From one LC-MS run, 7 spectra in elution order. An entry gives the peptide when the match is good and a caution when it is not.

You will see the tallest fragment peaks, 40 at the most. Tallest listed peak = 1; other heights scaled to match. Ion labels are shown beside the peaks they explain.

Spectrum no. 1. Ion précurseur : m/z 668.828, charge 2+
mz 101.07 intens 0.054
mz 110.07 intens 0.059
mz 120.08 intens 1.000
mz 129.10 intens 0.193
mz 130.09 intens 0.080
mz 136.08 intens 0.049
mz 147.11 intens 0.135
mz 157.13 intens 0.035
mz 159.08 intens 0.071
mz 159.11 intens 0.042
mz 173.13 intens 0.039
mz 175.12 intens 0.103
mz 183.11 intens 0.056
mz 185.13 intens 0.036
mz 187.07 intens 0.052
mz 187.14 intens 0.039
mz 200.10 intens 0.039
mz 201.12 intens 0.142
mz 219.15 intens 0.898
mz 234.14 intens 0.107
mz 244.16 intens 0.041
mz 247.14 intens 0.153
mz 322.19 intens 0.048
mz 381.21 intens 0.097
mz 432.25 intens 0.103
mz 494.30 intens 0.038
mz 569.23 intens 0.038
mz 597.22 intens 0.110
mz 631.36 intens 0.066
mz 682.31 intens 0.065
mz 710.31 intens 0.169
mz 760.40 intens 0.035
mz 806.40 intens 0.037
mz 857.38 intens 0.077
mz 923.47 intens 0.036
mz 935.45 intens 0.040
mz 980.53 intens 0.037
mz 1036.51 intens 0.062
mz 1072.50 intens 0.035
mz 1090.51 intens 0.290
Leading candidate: unknown

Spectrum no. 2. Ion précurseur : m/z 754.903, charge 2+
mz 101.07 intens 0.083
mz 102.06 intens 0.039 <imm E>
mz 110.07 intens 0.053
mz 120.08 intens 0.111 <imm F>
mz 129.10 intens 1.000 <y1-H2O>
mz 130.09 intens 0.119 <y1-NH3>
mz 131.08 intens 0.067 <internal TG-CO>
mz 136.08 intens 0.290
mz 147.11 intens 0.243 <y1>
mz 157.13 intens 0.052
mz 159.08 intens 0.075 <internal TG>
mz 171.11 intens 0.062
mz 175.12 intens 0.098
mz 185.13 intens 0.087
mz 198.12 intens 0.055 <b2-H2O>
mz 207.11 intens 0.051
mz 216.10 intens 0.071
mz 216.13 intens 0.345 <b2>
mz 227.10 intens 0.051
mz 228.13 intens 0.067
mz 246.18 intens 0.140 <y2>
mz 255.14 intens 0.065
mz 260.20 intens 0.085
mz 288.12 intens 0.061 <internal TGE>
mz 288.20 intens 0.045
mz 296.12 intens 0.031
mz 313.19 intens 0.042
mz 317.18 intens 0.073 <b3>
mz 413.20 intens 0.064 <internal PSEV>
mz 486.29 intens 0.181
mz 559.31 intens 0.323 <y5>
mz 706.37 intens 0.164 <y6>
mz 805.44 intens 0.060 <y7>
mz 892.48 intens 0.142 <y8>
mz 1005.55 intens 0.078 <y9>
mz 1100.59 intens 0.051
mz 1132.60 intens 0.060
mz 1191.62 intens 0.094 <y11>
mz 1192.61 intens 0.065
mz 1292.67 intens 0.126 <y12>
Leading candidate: SKTGELSVFPSEVK at M+1
Probability: 99%
Elemental formula: C67H110N16O23; Calculated mass: 1506.7930 Da; Share of listed intensity explained: 68%; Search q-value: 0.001; Order not fixed by the main ion series: S1-K2, G4-E5, P10-E12

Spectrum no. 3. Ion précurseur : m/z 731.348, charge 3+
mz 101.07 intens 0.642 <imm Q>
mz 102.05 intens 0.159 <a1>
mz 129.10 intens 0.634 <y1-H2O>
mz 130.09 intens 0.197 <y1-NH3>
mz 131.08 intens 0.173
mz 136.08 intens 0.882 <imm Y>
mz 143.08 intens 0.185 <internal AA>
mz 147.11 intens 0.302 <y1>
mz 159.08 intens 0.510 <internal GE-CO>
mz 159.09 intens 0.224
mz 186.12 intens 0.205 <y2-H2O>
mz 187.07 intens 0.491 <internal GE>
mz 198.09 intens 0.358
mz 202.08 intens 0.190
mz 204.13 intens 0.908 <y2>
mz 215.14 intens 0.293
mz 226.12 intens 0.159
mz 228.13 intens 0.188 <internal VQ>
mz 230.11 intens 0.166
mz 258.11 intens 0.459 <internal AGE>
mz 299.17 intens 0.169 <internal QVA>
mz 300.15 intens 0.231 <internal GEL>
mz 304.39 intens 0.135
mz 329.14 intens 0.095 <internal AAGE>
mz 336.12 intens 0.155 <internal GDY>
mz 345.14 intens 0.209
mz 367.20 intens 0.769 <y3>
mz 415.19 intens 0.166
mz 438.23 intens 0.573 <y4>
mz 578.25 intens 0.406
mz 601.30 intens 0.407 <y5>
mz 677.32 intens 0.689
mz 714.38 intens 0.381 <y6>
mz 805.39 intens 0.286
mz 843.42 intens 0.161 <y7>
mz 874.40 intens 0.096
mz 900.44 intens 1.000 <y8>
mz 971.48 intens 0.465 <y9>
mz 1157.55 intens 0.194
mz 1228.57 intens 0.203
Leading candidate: ENGDYVQVAATAAGELYAYGK at M+2
Probability: 70%
Lower-ranked matches: DKGDYVQAAAEAAGELYAYGK at M+2, 15%
More than one sequence is compatible with the scan.

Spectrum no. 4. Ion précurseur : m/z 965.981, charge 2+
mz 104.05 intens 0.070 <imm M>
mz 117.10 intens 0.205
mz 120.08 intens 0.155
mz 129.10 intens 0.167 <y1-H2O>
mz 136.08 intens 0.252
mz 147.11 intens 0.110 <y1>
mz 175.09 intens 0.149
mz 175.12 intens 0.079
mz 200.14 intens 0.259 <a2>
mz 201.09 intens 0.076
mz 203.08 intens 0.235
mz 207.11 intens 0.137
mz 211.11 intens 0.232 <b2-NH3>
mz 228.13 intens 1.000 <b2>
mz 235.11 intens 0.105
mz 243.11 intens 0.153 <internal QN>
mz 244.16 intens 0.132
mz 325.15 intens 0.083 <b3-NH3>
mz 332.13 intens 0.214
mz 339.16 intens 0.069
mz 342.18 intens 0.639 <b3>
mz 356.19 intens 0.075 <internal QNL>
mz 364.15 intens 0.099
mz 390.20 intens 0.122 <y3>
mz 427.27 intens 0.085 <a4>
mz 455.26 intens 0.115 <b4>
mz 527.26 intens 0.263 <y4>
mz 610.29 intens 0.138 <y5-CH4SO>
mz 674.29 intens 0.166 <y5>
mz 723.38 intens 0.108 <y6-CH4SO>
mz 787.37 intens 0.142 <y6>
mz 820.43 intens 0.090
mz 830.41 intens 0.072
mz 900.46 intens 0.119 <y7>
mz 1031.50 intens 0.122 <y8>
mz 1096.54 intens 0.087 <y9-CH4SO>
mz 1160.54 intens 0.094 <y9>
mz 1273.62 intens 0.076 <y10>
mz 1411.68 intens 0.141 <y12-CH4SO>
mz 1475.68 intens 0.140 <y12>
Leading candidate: VQNLSDLEMLLM[Oxidation]HNEK at M+1
Probability: 98%
Elemental formula: C81H136N22O28S2; Calculated mass: 1928.9336 Da; Share of listed intensity explained: 69%; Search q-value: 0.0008; Order not fixed by the main ion series: V1-Q2, S5-D6, N14-E15

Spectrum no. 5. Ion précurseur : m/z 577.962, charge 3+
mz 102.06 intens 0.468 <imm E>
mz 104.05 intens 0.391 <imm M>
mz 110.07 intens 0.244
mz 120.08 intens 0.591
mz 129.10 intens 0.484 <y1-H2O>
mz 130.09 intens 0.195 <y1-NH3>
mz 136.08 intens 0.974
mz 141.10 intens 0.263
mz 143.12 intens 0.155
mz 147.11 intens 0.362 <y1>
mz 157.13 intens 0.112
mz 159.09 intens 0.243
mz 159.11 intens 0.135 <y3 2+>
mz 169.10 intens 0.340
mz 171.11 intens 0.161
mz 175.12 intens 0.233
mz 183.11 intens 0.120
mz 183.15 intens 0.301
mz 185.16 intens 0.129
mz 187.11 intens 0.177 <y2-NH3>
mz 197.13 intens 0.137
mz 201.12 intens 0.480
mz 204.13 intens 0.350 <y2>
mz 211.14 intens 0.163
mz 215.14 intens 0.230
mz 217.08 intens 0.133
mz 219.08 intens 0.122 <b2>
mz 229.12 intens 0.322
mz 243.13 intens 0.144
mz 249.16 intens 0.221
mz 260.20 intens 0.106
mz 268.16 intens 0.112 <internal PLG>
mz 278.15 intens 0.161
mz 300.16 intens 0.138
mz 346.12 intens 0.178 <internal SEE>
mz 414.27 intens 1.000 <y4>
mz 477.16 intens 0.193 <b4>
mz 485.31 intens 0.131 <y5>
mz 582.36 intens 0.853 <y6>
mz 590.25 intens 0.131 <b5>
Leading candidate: MSEEIMSVELPAPLGK at M+1
Probability: 99%
Elemental formula: C75H127N17O25S2; Calculated mass: 1729.8630 Da; Share of listed intensity explained: 46%; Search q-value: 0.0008; Order not fixed by the main ion series: M1-S2, M6-L10

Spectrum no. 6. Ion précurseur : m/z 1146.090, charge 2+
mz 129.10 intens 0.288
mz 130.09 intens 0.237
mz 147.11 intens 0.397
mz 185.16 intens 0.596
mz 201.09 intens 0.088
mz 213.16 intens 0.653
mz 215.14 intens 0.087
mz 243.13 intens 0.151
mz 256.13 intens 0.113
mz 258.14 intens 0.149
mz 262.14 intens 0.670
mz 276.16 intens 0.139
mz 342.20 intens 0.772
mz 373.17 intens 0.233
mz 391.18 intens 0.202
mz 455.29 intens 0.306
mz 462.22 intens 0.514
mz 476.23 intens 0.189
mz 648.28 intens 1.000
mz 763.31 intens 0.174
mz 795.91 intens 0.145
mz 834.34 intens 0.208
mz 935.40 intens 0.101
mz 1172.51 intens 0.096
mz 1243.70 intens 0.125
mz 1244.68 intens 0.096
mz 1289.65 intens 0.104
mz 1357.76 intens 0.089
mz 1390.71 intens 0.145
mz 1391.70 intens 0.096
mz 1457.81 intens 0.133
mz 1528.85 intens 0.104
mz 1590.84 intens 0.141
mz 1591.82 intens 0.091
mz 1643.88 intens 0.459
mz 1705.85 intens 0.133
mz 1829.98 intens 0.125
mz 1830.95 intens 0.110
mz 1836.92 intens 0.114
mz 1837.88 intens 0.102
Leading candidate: no peptide assigned

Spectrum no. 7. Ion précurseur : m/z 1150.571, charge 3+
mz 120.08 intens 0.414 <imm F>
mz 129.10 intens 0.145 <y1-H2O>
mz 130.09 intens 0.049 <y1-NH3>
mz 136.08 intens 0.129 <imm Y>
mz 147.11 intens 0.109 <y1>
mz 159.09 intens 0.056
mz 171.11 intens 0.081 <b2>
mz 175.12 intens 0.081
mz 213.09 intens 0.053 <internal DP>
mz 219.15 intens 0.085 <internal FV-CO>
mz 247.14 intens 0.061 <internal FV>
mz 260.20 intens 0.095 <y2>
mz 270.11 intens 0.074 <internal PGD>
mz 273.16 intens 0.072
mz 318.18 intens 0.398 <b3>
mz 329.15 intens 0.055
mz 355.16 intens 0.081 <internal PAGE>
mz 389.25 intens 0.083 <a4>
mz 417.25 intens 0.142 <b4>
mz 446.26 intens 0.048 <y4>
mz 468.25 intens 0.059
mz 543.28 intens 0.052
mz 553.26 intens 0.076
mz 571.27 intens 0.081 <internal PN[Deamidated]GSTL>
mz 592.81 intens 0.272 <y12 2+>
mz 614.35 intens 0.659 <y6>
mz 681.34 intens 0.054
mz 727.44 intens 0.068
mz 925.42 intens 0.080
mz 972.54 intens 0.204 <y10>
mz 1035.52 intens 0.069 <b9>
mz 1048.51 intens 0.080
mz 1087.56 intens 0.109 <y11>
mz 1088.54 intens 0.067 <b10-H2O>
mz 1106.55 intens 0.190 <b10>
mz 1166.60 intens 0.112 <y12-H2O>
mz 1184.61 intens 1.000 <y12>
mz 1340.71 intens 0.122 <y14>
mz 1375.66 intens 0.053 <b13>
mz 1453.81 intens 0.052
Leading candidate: GLFVYDPSRAPGDYENGGVLGVPN[Deamidated]GSTLPAGELK at M+2
Probability: 90%
Elemental formula: C154H235N39O51; Calculated mass: 3446.6994 Da; Share of listed intensity explained: 86%; Order not fixed by the main ion series: G1-L2, Y5-R9, P11-D13, Y14-L20, G21-V22, G25-L28, P29-A30, G31-E32

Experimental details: Species sampled: Prorocentrum donghaiense. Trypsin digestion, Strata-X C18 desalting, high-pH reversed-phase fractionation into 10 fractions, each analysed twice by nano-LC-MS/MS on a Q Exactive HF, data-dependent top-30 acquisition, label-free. Experimental condition: material: cells (field phytoplankton); setting: coastal sea, dinoflagellate bloom area; extract: tryptic peptides, high-pH reversed-phase fraction. Digestion of the proteins employed trypsin. Instrument: Q Exactive HF (fragmentation by HCD).